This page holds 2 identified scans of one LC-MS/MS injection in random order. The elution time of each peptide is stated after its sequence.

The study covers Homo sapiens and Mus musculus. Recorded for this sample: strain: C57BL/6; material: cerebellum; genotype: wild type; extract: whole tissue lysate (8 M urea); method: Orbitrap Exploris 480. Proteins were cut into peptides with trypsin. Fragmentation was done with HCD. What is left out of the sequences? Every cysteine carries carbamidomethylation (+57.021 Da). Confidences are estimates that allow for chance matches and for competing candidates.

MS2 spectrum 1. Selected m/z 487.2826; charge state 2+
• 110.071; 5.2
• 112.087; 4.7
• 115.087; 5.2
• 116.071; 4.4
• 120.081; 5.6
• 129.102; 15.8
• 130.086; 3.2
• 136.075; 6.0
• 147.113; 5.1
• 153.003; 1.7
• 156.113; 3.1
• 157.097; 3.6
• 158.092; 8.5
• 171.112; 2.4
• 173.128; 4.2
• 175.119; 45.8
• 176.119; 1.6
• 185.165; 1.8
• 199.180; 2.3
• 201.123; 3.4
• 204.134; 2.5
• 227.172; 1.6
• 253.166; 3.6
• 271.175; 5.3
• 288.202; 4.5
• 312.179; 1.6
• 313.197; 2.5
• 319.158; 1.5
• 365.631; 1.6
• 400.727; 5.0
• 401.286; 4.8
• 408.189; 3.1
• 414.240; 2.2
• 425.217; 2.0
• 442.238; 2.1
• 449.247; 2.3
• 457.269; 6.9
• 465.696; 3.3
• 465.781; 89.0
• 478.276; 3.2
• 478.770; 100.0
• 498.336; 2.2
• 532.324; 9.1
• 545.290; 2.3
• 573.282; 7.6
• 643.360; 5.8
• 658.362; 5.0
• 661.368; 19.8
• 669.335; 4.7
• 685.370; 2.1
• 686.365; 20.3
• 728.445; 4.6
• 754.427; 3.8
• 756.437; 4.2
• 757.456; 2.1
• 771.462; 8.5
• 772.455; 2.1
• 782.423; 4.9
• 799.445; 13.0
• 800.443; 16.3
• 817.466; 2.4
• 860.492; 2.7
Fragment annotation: 112.087 [immonium R-NH3] | 129.102 [a1] | 157.097 [b1] | 158.092 [y1-NH3] | 175.119 [y1] | 271.175 [y2-NH3] | 288.202 [y2] | 313.197 [b2] | 400.727 [y6-NH3^2] | 401.286 [y3] | 414.240 [a3] | 425.217 [b3-NH3] | 442.238 [b3] | 478.276 [precursor-H2O^2] | 478.770 [precursor-NH3^2] | 532.324 [y4] | 573.282 [b4] | 643.360 [y5-H2O] | 661.368 [y5] | 669.335 [b5-NH3] | 686.365 [b5] | 782.423 [b6-NH3] | 799.445 [b6] | 800.443 [y6-NH3] | 817.466 [y6]
Top hit: [Carbamyl]-LREMLIR [0.85]
Eluted at 52.9 min

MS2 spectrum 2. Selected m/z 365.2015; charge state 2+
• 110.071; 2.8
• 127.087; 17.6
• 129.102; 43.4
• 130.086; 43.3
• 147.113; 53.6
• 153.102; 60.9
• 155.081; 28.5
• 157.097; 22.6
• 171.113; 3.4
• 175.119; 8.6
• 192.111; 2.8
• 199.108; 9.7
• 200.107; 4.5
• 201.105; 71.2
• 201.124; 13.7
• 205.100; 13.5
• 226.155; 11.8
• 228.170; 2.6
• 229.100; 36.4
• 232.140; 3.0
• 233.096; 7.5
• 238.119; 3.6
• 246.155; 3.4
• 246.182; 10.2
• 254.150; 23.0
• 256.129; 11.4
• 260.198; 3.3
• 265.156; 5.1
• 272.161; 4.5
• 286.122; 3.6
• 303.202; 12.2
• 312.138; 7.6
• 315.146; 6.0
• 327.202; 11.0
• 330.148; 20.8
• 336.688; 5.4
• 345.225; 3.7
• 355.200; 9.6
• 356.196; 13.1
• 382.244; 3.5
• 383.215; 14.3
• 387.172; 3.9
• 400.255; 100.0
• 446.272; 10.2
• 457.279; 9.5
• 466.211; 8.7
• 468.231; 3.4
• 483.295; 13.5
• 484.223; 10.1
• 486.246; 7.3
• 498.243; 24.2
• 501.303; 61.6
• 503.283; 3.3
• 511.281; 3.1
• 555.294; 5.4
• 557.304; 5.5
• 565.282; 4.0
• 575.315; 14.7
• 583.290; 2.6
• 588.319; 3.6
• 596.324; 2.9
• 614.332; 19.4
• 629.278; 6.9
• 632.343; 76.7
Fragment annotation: 127.087 [internal PG-CO] | 129.102 [y1-H2O] | 130.086 [y1-NH3] | 147.113 [y1] | 155.081 [internal PG] | 157.097 [internal GV] | 171.113 [internal TP-CO] | 199.108 [internal TP] | 201.105 [a2] | 205.100 [internal MT-CO] | 228.170 [y2-H2O] | 229.100 [b2] | 233.096 [internal MT] | 238.119 [internal TPG-H2O] | 246.182 [y2] | 254.150 [internal PGV] | 256.129 [internal TPG] | 303.202 [y3] | 312.138 [b3-H2O] | 330.148 [b3] | 355.200 [internal TPGV] | 356.196 [precursor-H2O^2] | 382.244 [y4-H2O] | 387.172 [internal MTPG] | 400.255 [y4] | 466.211 [b5-H2O] | 483.295 [y5-H2O] | 484.223 [b5] | 501.303 [y5] | 555.294 [a6] | 565.282 [b6-H2O] | 583.290 [b6] | 614.332 [y6-H2O] | 632.343 [y6]
Top hit: PMTPGVK [0.99]
Eluted at 22.2 min